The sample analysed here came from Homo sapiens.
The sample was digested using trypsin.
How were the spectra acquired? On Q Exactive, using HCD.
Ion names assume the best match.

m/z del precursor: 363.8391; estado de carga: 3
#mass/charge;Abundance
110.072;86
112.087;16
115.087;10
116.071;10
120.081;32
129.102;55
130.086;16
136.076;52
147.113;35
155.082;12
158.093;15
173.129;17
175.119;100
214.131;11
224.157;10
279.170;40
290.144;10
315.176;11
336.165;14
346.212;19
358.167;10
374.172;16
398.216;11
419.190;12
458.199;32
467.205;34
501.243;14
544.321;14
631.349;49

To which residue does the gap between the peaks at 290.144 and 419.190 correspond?
The match is glutamate (E): gap 129.046, residue mass 129.043.

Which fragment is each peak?
R-NH3 immonium = 112.087, y1-NH3 = 158.093, y1 = 175.119, b2 = 214.131, y2 = 290.144, a3 = 315.176, b6++ = 336.165, precursor-NH3+++ = 358.167, y6++ = 374.172, y3 = 419.190, b8++ = 458.199, y8++ = 467.205

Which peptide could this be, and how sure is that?
RGEGRDEDR
Assignment confidence: 0.99
Could also be: n/a

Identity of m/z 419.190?
m/z: 419.190 | Ion: y3 | Description: the last 3 residues (EDR), charge 1+

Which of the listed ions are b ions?
b2, b6 and b8.

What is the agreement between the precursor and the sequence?
The calculated m/z comes out at 363.8392, for an error of -0.4 ppm.